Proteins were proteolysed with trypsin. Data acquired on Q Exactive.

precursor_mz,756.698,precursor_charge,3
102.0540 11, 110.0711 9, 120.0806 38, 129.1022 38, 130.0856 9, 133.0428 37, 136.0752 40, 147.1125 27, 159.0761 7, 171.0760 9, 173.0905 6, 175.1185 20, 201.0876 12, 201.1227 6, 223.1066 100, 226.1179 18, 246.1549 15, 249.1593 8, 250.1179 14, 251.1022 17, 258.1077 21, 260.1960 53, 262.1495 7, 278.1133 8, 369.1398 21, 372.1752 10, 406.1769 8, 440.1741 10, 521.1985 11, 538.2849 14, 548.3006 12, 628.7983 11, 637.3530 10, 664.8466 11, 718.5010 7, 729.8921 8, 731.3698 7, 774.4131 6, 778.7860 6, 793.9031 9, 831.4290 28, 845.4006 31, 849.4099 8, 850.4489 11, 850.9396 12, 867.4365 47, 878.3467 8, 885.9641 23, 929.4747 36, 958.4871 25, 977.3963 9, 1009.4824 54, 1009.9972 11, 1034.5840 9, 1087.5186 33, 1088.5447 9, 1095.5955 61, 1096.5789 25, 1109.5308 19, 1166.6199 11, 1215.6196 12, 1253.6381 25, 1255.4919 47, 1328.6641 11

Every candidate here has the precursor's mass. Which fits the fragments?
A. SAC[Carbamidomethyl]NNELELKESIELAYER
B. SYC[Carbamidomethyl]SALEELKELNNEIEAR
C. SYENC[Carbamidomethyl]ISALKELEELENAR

Final answer: B, SYC[Carbamidomethyl]SALEELKELNNEIEAR. Matching the b and y ions to the spectrum gives 3 for A, 13 for B and 5 for C.

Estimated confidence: 0.99
Fragment annotation:
102.05,E immonium
133.04,C(cam) immonium
136.08,Y immonium
175.12,y1
223.11,a2
246.15,y2
251.10,b2
372.18,int. LEE
731.37,y6
793.90,y13²⁺
845.40,y7
850.45,y14²⁺
885.96,y15²⁺
929.47,y16²⁺
958.49,y8
1009.48,y17²⁺
1087.52,y9
1215.62,y10